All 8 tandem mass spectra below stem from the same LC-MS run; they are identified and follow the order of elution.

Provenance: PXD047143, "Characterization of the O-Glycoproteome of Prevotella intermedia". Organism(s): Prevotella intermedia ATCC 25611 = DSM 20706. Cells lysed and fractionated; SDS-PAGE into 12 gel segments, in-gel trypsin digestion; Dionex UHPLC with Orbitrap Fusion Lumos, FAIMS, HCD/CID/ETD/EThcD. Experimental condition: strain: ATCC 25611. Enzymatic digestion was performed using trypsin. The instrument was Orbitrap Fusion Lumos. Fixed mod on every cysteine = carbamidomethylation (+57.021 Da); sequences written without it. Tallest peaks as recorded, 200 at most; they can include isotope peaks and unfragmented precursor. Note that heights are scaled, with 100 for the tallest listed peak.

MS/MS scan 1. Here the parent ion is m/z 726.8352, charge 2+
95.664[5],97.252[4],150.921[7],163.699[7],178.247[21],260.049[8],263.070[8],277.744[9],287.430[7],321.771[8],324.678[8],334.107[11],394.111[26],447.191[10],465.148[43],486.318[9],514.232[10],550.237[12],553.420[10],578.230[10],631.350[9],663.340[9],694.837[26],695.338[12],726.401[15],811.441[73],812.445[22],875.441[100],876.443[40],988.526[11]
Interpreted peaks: 631.350 -> y(6), 875.441 -> y(8), 988.526 -> y(9), 263.070 -> b(2), 394.111 -> b(3), 465.148 -> b(4), 578.230 -> b(5), 811.441 -> y(8)-CH4SO, 514.232 -> b(5)-CH4SO, 550.237 -> a(5), 694.837 -> parent-CH4SO++, 695.338 -> parent-CH4SO++ isotope, 812.445 -> y(8)-CH4SO isotope, 876.443 -> y(8) isotope
Candidate: M[Oxidation]DMALPM[Oxidation]GQGNKK
Posterior probability: 0.85
Modifications: oxidation on M1 and oxidation on M7
Matched intensity: 73%

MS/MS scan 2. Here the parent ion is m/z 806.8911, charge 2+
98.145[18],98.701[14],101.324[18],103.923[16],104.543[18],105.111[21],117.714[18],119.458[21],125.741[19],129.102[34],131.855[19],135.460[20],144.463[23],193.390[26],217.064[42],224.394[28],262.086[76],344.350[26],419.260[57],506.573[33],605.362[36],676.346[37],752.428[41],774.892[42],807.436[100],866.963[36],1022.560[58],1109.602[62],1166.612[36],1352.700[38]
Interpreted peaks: 419.260 -> y(4), 605.362 -> y(6), 752.428 -> y(7), 1022.560 -> y(11), 1109.602 -> y(12), 1166.612 -> y(13), 676.346 -> y(16)++, 262.086 -> b(2), 129.102 -> y(1)-H2O, 774.892 -> parent-CH4SO++
Candidate: M[Oxidation]NGGAGSGGGVFSVGKSK
Posterior probability: 0.90
Modifications: oxidation on M1
Matched intensity: 46%
Source protein: ATP-dependent zinc metalloprotease FtsH (ftsH, A0A2G9IGA4)

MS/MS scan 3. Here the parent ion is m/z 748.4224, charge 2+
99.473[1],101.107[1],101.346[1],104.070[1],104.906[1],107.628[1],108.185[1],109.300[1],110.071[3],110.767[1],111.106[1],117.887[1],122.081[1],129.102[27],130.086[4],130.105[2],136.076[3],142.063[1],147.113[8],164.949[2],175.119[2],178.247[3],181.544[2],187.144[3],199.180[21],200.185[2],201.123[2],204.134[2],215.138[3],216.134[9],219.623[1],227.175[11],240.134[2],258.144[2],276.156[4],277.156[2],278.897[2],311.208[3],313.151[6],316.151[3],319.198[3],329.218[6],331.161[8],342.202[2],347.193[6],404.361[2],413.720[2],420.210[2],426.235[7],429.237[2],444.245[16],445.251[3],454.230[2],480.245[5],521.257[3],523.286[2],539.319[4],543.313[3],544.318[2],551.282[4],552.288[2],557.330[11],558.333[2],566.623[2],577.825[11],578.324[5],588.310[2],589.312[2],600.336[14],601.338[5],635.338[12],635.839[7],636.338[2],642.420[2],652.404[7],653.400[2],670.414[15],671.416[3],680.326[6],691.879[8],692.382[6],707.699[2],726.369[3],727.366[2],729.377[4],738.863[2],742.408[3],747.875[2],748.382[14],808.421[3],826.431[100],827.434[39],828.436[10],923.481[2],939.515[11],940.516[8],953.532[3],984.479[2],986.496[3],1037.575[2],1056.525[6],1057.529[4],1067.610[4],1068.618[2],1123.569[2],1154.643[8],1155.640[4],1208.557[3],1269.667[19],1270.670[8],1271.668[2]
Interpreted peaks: 147.113 -> y(1), 276.156 -> y(2), 347.193 -> y(3), 543.313 -> y(5), 600.336 -> y(6), 729.377 -> y(7), 826.431 -> y(8), 413.720 -> y(8)++, 939.515 -> y(9), 1067.610 -> y(10), 1154.643 -> y(11), 577.825 -> y(11)++, 1269.667 -> y(12), 635.338 -> y(12)++, 691.879 -> y(13)++, 227.175 -> b(2), 342.202 -> b(3), 429.237 -> b(4), 557.330 -> b(5), 670.414 -> b(6), 953.532 -> b(9), 129.102 -> y(1)-H2O, 130.086 -> y(1)-NH3, 258.144 -> y(2)-H2O, 808.421 -> y(8)-H2O, 539.319 -> b(5)-H2O, 652.404 -> b(6)-H2O, 199.180 -> a(2), 642.420 -> a(6), 216.134 -> int SK, 311.208 -> int SKI-H2O, 313.151 -> int DSK-H2O, 316.151 -> int LDS, 329.218 -> int SKI, 331.161 -> int DSK, 444.245 -> int LDSK, 480.245 -> int PEGPV, 551.282 -> int PEGPVA, 101.107 -> imm(K), 130.105 -> y(1)-H2O isotope, 200.185 -> a(2) isotope, 277.156 -> y(2) isotope, 445.251 -> int LDSK isotope, 544.318 -> y(5) isotope, 552.288 -> int PEGPVA isotope, 558.333 -> b(5) isotope, 578.324 -> y(11)++ isotope, 601.338 -> y(6) isotope, 635.839 -> y(12)++ isotope, 636.338 -> y(12)++ 2nd isotope, 671.416 -> b(6) isotope, 692.382 -> y(13)++ isotope, 827.434 -> y(8) isotope, 828.436 -> y(8) 2nd isotope, 940.516 -> y(9) isotope, 1068.618 -> y(10) isotope, 1155.640 -> y(11) isotope, 1270.670 -> y(12) isotope, 1271.668 -> y(12) 2nd isotope
Candidate: ILDSKIPEGPVAEK
Posterior probability: 0.98
Modifications: none
Matched intensity: 80%
Source protein: succinate dehydrogenase (sdhA, A0A0S3UKA6)

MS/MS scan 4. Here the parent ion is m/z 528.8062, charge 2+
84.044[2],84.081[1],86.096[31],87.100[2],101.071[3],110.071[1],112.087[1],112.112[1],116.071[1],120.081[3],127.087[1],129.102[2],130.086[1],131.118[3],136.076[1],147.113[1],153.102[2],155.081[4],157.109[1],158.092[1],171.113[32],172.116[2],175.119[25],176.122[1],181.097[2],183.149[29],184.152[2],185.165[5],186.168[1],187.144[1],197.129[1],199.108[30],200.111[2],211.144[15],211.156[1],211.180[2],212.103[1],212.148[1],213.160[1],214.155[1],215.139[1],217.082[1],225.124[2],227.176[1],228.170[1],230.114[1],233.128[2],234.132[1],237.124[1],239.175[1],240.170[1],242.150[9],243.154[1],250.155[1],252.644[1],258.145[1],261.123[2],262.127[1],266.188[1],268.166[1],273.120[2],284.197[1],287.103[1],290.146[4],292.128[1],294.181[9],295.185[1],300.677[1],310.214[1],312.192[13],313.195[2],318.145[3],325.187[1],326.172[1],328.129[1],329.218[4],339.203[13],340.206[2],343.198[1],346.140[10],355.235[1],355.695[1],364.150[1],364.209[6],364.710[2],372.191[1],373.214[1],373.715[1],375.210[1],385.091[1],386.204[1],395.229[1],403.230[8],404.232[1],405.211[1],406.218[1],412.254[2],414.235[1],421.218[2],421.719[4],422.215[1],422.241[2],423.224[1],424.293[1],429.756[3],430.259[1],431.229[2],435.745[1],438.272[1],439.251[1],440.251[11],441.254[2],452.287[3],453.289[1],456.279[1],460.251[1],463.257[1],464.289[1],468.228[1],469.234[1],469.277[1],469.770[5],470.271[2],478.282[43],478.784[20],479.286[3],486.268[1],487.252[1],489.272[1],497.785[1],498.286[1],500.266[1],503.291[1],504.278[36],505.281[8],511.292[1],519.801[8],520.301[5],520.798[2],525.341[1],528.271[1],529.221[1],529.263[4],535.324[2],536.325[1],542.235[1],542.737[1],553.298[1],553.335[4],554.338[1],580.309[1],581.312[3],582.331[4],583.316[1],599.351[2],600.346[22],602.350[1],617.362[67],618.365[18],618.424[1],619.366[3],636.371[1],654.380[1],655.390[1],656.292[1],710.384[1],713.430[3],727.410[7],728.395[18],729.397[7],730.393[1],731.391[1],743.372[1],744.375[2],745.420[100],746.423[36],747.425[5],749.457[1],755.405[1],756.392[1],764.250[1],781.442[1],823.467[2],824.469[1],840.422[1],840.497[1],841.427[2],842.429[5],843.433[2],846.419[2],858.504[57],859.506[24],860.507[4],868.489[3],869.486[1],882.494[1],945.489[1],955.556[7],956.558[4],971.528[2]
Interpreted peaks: 175.119 -> y(1), 290.146 -> y(2), 403.230 -> y(3), 504.278 -> y(4), 252.644 -> y(4)++, 617.362 -> y(5), 745.420 -> y(6), 373.214 -> y(6)++, 858.504 -> y(7), 429.756 -> y(7)++, 955.556 -> y(8), 478.282 -> y(8)++, 199.108 -> b(2), 312.192 -> b(3), 440.251 -> b(4), 553.335 -> b(5), 654.380 -> b(6), 882.494 -> b(8), 157.109 -> y(1)-H2O, 158.092 -> y(1)-NH3, 273.120 -> y(2)-NH3, 386.204 -> y(3)-NH3, 486.268 -> y(4)-H2O, 487.252 -> y(4)-NH3, 599.351 -> y(5)-H2O, 727.410 -> y(6)-H2O, 728.395 -> y(6)-NH3, 364.209 -> y(6)-H2O++, 840.497 -> y(7)-H2O, 469.277 -> y(8)-H2O++, 469.770 -> y(8)-NH3++, 181.097 -> b(2)-H2O, 294.181 -> b(3)-H2O, 422.241 -> b(4)-H2O, 423.224 -> b(4)-NH3, 535.324 -> b(5)-H2O, 636.371 -> b(6)-H2O, 749.457 -> b(7)-H2O, 171.113 -> a(2), 284.197 -> a(3), 412.254 -> a(4), 525.341 -> a(5), 519.801 -> parent-H2O++, 183.149 -> int PI-CO, 187.144 -> int LT-CO, 197.129 -> int LT-H2O, 211.144 -> int PI, 214.155 -> int IQ-CO, 215.139 -> int LT, 242.150 -> int IQ, 325.187 -> int QLT-H2O, 339.203 -> int PIQ, 343.198 -> int QLT, 355.235 -> int IQL, 452.287 -> int PIQL, 456.279 -> int IQLT, 84.044 -> imm(Q-NH3), 86.096 -> imm(L/I), 101.071 -> imm(Q), 112.087 -> imm(R-NH3), 87.100 -> imm(L/I) isotope, 172.116 -> a(2) isotope, 176.122 -> y(1) isotope, 184.152 -> int PI-CO isotope, 200.111 -> b(2) isotope, 243.154 -> int IQ isotope, 295.185 -> b(3)-H2O isotope, 313.195 -> b(3) isotope, 340.206 -> int PIQ isotope, 364.710 -> y(6)-H2O++ isotope, 373.715 -> y(6)++ isotope, 404.232 -> y(3) isotope, 430.259 -> y(7)++ isotope, 441.254 -> b(4) isotope, 453.289 -> int PIQL isotope, 470.271 -> y(8)-NH3++ isotope, 478.784 -> y(8)++ isotope, 479.286 -> y(8)++ 2nd isotope, 505.281 -> y(4) isotope, 520.301 -> parent-H2O++ isotope, 520.798 -> parent-H2O++ 2nd isotope, 536.325 -> b(5)-H2O isotope, 554.338 -> b(5) isotope, 618.365 -> y(5) isotope, 619.366 -> y(5) 2nd isotope, 729.397 -> y(6)-NH3 isotope, 746.423 -> y(6) isotope, 747.425 -> y(6) 2nd isotope, 859.506 -> y(7) isotope, 860.507 -> y(7) 2nd isotope, 956.558 -> y(8) isotope
Candidate: TPIQLTLDR
Posterior probability: 0.99
Modifications: none
Matched intensity: 83%
Probably mixed in: LVDELGGLDK (2+, m/z 529.79): 147.113 -> y(1), 213.160 -> b(2), 602.350 -> y(6), 731.391 -> y(7), 846.419 -> y(8), 945.489 -> y(9)

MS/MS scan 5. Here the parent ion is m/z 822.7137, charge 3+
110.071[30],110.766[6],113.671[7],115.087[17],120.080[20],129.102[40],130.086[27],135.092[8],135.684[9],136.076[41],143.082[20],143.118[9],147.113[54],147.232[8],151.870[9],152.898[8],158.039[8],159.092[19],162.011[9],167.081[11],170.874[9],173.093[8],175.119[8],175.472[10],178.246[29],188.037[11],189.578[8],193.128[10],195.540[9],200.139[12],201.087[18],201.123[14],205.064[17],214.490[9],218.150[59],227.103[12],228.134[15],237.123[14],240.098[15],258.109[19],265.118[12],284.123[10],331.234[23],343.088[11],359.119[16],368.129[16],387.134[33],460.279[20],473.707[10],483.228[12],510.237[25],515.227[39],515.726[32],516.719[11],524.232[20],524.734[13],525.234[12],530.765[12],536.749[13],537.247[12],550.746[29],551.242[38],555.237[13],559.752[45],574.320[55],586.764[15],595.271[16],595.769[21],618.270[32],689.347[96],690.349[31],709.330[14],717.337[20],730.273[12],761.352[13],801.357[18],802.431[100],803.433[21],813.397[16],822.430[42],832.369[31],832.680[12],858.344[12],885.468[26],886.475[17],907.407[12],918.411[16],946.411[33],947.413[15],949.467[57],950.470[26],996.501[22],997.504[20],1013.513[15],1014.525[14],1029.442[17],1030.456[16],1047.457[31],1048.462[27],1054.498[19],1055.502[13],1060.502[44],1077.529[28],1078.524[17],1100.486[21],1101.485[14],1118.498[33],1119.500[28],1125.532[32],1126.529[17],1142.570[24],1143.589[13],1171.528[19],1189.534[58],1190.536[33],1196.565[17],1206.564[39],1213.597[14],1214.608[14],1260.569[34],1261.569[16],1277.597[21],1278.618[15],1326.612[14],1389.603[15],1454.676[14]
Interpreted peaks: 147.113 -> y(1), 218.150 -> y(2), 331.234 -> y(3), 460.279 -> y(4), 574.320 -> y(5), 689.347 -> y(6), 802.431 -> y(7), 949.467 -> y(8), 1077.529 -> y(9), 1206.564 -> y(10), 1277.597 -> y(11), 205.064 -> b(2), 368.129 -> b(3), 618.270 -> b(5), 717.337 -> b(6), 832.369 -> b(7), 946.411 -> b(8), 473.707 -> b(8)++, 1047.457 -> b(9), 524.232 -> b(9)++, 1118.498 -> b(10), 559.752 -> b(10)++, 1189.534 -> b(11), 595.271 -> b(11)++, 1260.569 -> b(12), 1389.603 -> b(13), 129.102 -> y(1)-H2O, 130.086 -> y(1)-NH3, 200.139 -> y(2)-H2O, 201.123 -> y(2)-NH3, 885.468 -> y(8)-CH4SO, 1060.502 -> y(9)-NH3, 1142.570 -> y(10)-CH4SO, 1029.442 -> b(9)-H2O, 515.227 -> b(9)-H2O++, 1054.498 -> b(10)-CH4SO, 1100.486 -> b(10)-H2O, 550.746 -> b(10)-H2O++, 551.242 -> b(10)-NH3++, 1125.532 -> b(11)-CH4SO, 1171.528 -> b(11)-H2O, 1196.565 -> b(12)-CH4SO, 918.411 -> a(8), 115.087 -> int AA-CO, 143.082 -> int AA, 173.093 -> int TA, 201.087 -> int AE, 240.098 -> int EQ-H2O, 258.109 -> int EQ, 359.119 -> int DNE, 110.071 -> imm(H), 136.076 -> imm(Y), 515.726 -> b(9)-H2O++ isotope, 524.734 -> b(9)++ isotope, 525.234 -> b(9)++ 2nd isotope, 595.769 -> b(11)++ isotope, 690.349 -> y(6) isotope, 803.433 -> y(7) isotope, 886.475 -> y(8)-CH4SO isotope, 947.413 -> b(8) isotope, 950.470 -> y(8) isotope, 1048.462 -> b(9) isotope, 1055.502 -> b(10)-CH4SO isotope, 1078.524 -> y(9) isotope, 1101.485 -> b(10)-H2O isotope, 1119.500 -> b(10) isotope, 1126.529 -> b(11)-CH4SO isotope, 1190.536 -> b(11) isotope, 1261.569 -> b(12) isotope
Candidate: GM[Oxidation]YIHVDNTAAAEQM[Oxidation]LDNEIAK
Posterior probability: 0.99
Modifications: oxidation on M2 and oxidation on M15
Matched intensity: 71%

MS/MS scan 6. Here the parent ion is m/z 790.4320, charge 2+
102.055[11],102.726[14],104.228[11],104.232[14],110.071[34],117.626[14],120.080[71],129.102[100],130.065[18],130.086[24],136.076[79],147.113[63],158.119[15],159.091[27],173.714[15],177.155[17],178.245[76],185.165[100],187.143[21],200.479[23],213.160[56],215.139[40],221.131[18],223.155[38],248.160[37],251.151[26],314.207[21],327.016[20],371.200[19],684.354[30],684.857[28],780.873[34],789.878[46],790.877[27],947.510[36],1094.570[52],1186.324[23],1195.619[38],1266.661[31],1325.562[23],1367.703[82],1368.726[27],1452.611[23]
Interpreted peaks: 147.113 -> y(1), 947.510 -> y(8), 1094.570 -> y(9), 1195.619 -> y(10), 1266.661 -> y(11), 1367.703 -> y(12), 684.354 -> y(12)++, 213.160 -> b(2), 314.207 -> b(3), 129.102 -> y(1)-H2O, 130.086 -> y(1)-NH3, 185.165 -> a(2), 187.143 -> int IT-CO, 215.139 -> int IT, 102.055 -> imm(E), 120.080 -> imm(F), 684.857 -> y(12)++ isotope
Candidate: VITATFELDKLSDK
Posterior probability: 0.90
Modifications: none
Matched intensity: 53%

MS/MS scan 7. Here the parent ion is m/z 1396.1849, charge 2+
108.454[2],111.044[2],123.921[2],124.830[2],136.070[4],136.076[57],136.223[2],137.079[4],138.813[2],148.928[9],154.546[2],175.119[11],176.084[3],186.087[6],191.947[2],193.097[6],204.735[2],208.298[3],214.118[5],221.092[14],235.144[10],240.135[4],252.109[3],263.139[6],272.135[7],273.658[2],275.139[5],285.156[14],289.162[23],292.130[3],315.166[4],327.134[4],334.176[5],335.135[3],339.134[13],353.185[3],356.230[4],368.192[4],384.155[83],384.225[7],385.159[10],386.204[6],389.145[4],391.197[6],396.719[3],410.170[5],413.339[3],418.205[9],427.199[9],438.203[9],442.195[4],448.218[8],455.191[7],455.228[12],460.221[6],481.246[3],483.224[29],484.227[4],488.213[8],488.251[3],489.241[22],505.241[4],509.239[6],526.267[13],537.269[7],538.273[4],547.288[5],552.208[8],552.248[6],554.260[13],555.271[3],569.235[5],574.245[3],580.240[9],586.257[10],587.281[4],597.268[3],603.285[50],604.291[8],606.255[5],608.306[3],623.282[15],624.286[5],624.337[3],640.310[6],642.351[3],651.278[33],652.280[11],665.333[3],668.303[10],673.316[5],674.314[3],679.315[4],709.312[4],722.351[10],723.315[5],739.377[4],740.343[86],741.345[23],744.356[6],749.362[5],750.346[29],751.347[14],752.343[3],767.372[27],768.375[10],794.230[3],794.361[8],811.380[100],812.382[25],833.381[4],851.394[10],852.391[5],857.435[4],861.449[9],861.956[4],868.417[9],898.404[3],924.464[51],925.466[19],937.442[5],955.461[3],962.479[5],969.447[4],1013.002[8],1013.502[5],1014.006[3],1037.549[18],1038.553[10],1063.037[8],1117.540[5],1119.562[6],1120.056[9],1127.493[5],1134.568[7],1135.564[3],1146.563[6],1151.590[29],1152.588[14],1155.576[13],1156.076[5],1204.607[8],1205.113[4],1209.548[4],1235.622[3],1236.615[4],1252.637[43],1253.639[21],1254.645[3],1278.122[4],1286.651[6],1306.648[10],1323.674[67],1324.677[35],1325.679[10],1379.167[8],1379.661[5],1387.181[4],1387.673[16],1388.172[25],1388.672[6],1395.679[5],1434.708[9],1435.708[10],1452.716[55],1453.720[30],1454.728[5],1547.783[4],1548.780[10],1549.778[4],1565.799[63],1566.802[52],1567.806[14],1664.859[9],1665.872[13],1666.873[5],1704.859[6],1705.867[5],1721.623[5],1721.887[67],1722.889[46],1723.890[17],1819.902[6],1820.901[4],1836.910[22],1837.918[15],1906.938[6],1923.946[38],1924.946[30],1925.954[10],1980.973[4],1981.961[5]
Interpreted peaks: 175.119 -> y(1), 289.162 -> y(2), 418.205 -> y(3), 489.241 -> y(4), 603.285 -> y(5), 740.343 -> y(6), 811.380 -> y(7), 924.464 -> y(8), 1037.549 -> y(9), 1151.590 -> y(10), 1252.637 -> y(11), 1323.674 -> y(12), 1452.716 -> y(13), 1565.799 -> y(14), 1664.859 -> y(15), 1721.887 -> y(16), 861.449 -> y(16)++, 1836.910 -> y(17), 1923.946 -> y(18), 962.479 -> y(18)++, 1013.002 -> y(19)++, 1119.562 -> y(21)++, 1204.607 -> y(23)++, 221.092 -> b(2), 384.155 -> b(3), 483.224 -> b(4), 554.260 -> b(5), 668.303 -> b(6), 767.372 -> b(7), 868.417 -> b(8), 1127.493 -> b(11), 1980.973 -> b(19), 272.135 -> y(2)-NH3, 586.257 -> y(5)-NH3, 723.315 -> y(6)-NH3, 1134.568 -> y(10)-NH3, 1235.622 -> y(11)-NH3, 1306.648 -> y(12)-NH3, 1434.708 -> y(13)-H2O, 1547.783 -> y(14)-H2O, 1548.780 -> y(14)-NH3, 1704.859 -> y(16)-NH3, 1819.902 -> y(17)-NH3, 1906.938 -> y(18)-NH3, 1146.563 -> y(22)-NH3++, 651.278 -> b(6)-NH3, 749.362 -> b(7)-H2O, 750.346 -> b(7)-NH3, 851.394 -> b(8)-NH3, 937.442 -> b(9)-H2O, 1209.548 -> b(12)-NH3, 193.097 -> a(2), 455.228 -> a(4), 526.267 -> a(5), 640.310 -> a(6), 739.377 -> a(7), 1387.181 -> parent-H2O++, 1387.673 -> parent-NH3++, 186.087 -> int AN, 214.118 -> int NV, 235.144 -> int YV-CO, 252.109 -> int HN, 263.139 -> int YV, 285.156 -> int VAN, 315.166 -> int NVT, 327.134 -> int YY, 334.176 -> int YVA, 384.225 -> int VANV, 386.204 -> int ANVT, 448.218 -> int YVAN, 136.076 -> imm(Y), 137.079 -> imm(Y) isotope, 385.159 -> b(3) isotope, 484.227 -> b(4) isotope, 604.291 -> y(5) isotope, 652.280 -> b(6)-NH3 isotope, 741.345 -> y(6) isotope, 751.347 -> b(7)-NH3 isotope, 768.375 -> b(7) isotope, 812.382 -> y(7) isotope, 852.391 -> b(8)-NH3 isotope, 861.956 -> y(16)++ isotope, 925.466 -> y(8) isotope, 1013.502 -> y(19)++ isotope, 1014.006 -> y(19)++ 2nd isotope, 1038.553 -> y(9) isotope, 1120.056 -> y(21)++ isotope, 1135.564 -> y(10)-NH3 isotope, 1152.588 -> y(10) isotope, 1205.113 -> y(23)++ isotope, 1253.639 -> y(11) isotope, 1254.645 -> y(11) 2nd isotope, 1324.677 -> y(12) isotope, 1325.679 -> y(12) 2nd isotope, 1388.172 -> parent-NH3++ isotope, 1388.672 -> parent-NH3++ 2nd isotope, 1435.708 -> y(13)-H2O isotope, 1453.720 -> y(13) isotope, 1454.728 -> y(13) 2nd isotope, 1549.778 -> y(14)-NH3 isotope, 1566.802 -> y(14) isotope, 1567.806 -> y(14) 2nd isotope, 1665.872 -> y(15) isotope, 1666.873 -> y(15) 2nd isotope, 1705.867 -> y(16)-NH3 isotope, 1722.889 -> y(16) isotope, 1723.890 -> y(16) 2nd isotope, 1820.901 -> y(17)-NH3 isotope, 1837.918 -> y(17) isotope, 1924.946 -> y(18) isotope, 1925.954 -> y(18) 2nd isotope, 1981.961 -> b(19) isotope
Candidate: GYYVANVTSDGVLEATNLLAHNAENR
Posterior probability: 0.99
Modifications: none
Matched intensity: 83%
Source protein: Peptidase M6 (PI172_1392, A0AAD1BKN7)

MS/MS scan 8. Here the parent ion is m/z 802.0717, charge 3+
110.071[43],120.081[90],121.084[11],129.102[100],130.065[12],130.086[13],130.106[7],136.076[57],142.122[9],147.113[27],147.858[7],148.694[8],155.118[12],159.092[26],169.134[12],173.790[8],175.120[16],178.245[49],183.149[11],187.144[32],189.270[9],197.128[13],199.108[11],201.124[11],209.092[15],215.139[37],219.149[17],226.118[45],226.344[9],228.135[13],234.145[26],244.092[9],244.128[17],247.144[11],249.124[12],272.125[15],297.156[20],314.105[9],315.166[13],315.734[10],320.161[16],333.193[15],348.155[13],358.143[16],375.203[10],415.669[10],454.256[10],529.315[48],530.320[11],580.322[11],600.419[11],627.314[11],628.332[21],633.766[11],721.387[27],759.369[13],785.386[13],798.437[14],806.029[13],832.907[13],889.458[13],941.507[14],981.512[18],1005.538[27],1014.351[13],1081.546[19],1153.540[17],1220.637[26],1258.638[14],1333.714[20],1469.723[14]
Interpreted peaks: 147.113 -> y(1), 234.145 -> y(2), 627.314 -> y(5), 785.386 -> y(7), 1469.723 -> y(13), 244.128 -> b(2), 315.166 -> b(3), 628.332 -> b(6), 798.437 -> b(8), 889.458 -> b(17)++, 129.102 -> y(1)-H2O, 130.086 -> y(1)-NH3, 721.387 -> y(7)-CH4SO, 226.118 -> b(2)-H2O, 297.156 -> b(3)-H2O, 249.124 -> b(5)-H2O++, 228.135 -> int GLG, 272.125 -> int AEA, 375.203 -> int FGLG, 110.071 -> imm(H), 120.081 -> imm(F), 136.076 -> imm(Y), 121.084 -> imm(F) isotope, 130.106 -> y(1)-H2O isotope
Candidate: DKAEAIIGHFGLGFYSAFM[Oxidation]VSK
Posterior probability: 0.90
Modifications: oxidation on M19
Matched intensity: 46%
Probably mixed in: ITFAADGM[Oxidation]HIIGSAFTVEPVWK (3+, m/z 802.74): 215.139 -> b(2), 333.193 -> y(2), 529.315 -> y(4), 1005.538 -> y(8), 1220.637 -> y(11), 1333.714 -> y(12)